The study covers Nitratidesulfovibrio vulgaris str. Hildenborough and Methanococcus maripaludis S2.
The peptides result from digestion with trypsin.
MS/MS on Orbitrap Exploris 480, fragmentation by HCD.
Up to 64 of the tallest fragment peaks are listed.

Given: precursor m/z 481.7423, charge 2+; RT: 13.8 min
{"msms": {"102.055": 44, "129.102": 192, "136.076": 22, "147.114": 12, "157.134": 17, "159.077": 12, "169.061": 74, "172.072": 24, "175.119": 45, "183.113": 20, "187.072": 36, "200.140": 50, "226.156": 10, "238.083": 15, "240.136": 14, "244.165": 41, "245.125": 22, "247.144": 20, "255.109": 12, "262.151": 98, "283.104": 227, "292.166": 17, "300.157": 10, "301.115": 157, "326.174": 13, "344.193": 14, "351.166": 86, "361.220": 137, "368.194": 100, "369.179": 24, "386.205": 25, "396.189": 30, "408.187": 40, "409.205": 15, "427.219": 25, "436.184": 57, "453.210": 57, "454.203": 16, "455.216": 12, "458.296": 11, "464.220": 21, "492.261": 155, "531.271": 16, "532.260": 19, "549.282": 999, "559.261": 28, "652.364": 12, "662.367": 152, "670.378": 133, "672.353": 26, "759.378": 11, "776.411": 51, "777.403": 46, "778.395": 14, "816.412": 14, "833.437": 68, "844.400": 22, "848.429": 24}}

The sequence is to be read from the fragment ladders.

Charge 2+ and m/z 481.7423 put the neutral mass of the precursor at 961.470 Da.

Beginning at water plus a proton (19.018), read the y ions from the C-terminus:
y1 175.119: +156.101 = R
y2 262.151: +87.032 = S
y3 361.220: +99.069 = V
y4 492.261: +131.041 = M
y5 549.282: +57.021 = G
y6 662.367: +113.085 = L/I
y7 776.411: +114.044 = N
y8 833.437: +57.026 = G
End of the y ladder to MH+: 129.04 = E

b series from the N-terminal end, starting value H+ (1.007):
b? 187.072: +186.065 = a gap that could be W, or A + D, or E + G
b? 301.115: +114.043 = N

The peptide in the match is EGNIGMVSR, at 961.465 Da by calculation. Caveat: nothing in these steps tells L from I.

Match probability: 99%
Fragment assignments: 102.06 = a1 | 159.08 = a2 | 169.06 = b2-H2O | 172.07 = int(GN) | 175.12 = y1 | 187.07 = b2 | 245.13 = y2-NH3 | 262.15 = y2 | 283.10 = b3-H2O | 301.12 = b3 | 344.19 = y3-NH3 | 361.22 = y3 | 396.19 = b4-H2O | 453.21 = b5-H2O | 492.26 = y4 | 531.27 = y5-H2O | 532.26 = y5-NH3 | 549.28 = y5 | 662.37 = y6 | 759.38 = y7-NH3 | 776.41 = y7 | 816.41 = y8-NH3 | 833.44 = y8